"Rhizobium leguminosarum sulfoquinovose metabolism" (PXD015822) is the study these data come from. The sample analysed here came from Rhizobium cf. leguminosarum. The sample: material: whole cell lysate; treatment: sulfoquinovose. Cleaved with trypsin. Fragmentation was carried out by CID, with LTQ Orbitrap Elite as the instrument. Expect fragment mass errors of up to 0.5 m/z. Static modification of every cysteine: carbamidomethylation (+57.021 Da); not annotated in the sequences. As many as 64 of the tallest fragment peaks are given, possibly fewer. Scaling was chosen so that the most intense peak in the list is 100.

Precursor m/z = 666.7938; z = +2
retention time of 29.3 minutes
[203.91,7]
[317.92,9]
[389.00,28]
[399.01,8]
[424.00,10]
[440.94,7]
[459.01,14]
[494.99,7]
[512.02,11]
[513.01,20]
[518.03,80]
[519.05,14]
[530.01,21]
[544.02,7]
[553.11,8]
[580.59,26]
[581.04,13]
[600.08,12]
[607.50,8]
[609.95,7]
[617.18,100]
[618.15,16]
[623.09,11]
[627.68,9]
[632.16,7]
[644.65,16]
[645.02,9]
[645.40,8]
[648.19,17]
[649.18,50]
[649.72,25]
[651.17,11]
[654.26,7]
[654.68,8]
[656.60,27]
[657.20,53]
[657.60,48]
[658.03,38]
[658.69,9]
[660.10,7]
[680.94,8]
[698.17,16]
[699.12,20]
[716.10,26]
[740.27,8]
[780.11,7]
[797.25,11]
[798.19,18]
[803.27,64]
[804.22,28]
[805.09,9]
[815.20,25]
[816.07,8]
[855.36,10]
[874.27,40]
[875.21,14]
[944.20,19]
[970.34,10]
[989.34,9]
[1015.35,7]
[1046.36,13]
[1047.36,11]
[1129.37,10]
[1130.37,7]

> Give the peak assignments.
y2 203.91, y3 317.92, y4 389.00, y5 518.03, y6 617.18, y7 803.27, y8 874.27, y9 989.34, y9++ 494.99, y10 1046.36, y11++ 580.59, b5 459.01, b6 530.01, b7 716.10, b8 815.20, b9 944.20, b10 1015.35, b11 1129.37, b5-H2O 440.94, b6-H2O 512.02, b6-NH3 513.01, b7-H2O 698.17, b7-NH3 699.12, b8-H2O 797.25, b8-NH3 798.19, precursor-H2O++ 657.60, y5 iso1 519.05, y6 iso1 618.15, y7 iso1 804.22, b8 iso1 816.07, y8 iso1 875.21, b11 iso1 1130.37

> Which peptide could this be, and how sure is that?
GDNGDAWVEANGK, 99%

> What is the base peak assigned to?
Identity of m/z 617.18: y6 - the last 6 residues (VEANGK), charge 1+.

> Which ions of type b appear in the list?
b5, b6, b7, b8, b9, b10 and b11.

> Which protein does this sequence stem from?
Chaperone protein DnaK (dnaK, O33528, Rhizobium leguminosarum), residues 96 to 108; number of other genes with the same peptide: 1.